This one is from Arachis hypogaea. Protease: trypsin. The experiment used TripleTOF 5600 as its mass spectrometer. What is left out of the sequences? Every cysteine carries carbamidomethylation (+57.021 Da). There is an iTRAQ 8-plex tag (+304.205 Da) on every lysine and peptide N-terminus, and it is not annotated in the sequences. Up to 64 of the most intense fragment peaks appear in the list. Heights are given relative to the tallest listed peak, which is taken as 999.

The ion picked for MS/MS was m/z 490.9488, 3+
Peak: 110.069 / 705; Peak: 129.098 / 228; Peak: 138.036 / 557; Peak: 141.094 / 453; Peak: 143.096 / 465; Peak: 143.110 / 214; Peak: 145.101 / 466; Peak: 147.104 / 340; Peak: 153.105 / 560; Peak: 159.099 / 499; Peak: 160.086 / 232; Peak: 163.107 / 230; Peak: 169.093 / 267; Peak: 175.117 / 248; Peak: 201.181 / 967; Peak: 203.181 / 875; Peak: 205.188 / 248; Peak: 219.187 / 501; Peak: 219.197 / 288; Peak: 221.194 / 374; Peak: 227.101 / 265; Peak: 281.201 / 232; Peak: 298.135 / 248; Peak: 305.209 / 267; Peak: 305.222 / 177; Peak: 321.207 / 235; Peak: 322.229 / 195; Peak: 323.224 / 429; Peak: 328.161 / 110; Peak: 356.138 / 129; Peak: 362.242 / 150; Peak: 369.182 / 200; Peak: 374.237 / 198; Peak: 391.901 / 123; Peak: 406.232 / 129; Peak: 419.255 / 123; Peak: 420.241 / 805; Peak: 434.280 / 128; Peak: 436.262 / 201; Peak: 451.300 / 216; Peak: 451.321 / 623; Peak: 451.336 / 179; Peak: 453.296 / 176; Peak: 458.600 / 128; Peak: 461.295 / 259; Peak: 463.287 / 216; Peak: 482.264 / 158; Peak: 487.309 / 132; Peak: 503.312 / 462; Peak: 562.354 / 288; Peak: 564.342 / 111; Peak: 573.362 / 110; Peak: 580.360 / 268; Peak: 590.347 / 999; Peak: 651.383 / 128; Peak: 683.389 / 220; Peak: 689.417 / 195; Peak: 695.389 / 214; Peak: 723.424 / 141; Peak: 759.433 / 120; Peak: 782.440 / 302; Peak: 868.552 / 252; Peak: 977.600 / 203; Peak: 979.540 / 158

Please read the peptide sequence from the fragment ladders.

Taking the precursor at m/z 490.9488 with its charge of 3+, we get a neutral mass of 1469.825 Da.

From the C-terminus, the y series, with water plus one proton (19.018) as its origin:
y1 451.321: +432.303 = K(+304.21)
y2 580.360: +129.039 = E
y3 695.389: +115.029 = D
The whole peptide (MH+) lies 775.44 above the last y ion, matching an open gap

b ladder as read from the N-terminus, with a proton (1.007) as the base:
b1 420.241: +419.234 = a mass that would fit D, after taking off the terminal +304.21
b3 590.347: +170.106 = tentatively A + V, or G + L/I, order unknown
b4 689.417: +99.070 = V

Across the two ladders, b 689.417 to the complement of y 695.389: 87.03 = S

Partial sequence: <419.234><170.106>VSDEK.

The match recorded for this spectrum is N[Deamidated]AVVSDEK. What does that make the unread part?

419.234 = [iTRAQ8plex]-N[Deamidated] (calculated 419.232)
170.106 = AV (calculated 170.106)
Total: 1469.819 Da calculated, 1469.825 Da from the precursor.

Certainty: high, 98%
Explained peaks: 590.35 b3+, 420.24 b1+, 451.32 y1+, 562.35 a3+, 580.36 y2+, 463.29 a2+, 695.39 y3+, 689.42 b4+